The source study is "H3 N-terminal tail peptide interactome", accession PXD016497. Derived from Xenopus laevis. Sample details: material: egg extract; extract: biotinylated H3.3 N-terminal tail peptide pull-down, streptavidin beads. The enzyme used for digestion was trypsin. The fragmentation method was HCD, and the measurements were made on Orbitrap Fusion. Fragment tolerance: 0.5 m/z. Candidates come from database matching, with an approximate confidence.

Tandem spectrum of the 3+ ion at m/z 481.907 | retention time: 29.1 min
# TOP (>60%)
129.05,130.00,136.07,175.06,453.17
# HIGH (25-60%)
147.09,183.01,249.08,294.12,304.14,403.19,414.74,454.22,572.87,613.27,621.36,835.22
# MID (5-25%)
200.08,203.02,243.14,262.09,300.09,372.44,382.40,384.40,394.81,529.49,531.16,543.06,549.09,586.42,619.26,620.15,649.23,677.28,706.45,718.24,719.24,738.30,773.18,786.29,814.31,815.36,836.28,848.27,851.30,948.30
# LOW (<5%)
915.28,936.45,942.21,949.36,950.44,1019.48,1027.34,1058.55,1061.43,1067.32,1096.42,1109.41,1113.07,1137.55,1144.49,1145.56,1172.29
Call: MAPSDQHGAAAIFK
Chance of being right: 99%
PTMs: none
Chemical formula: C63H98N18O19S
Calculated mass: 1442.6976 Da
Intensity explained: 39%
Backbone bonds with an ion: 8 of 13
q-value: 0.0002
Neutral mass: 1442.699 Da
Order not fixed by the main ion series: M1-A2, D5-Q6, G8-A9, A10-I12
Peaks accounted for: 129.05 y1-H2O | 147.09 y1 | 175.06 a2 | 203.02 b2 | 294.12 y2 | 300.09 b3 | 382.40 y11^3 | 384.40 b7^2 | 414.74 y12^3 | 529.49 y10^2 | 531.16 y5-H2O | 549.09 y5 | 572.87 y11^2 | 621.36 y12^2 | 649.23 b13^2 | 677.28 y7 | 814.31 y8 | 815.36 y8 M+1 | 948.30 b10-H2O | 1019.48 b11-H2O | 1144.49 y11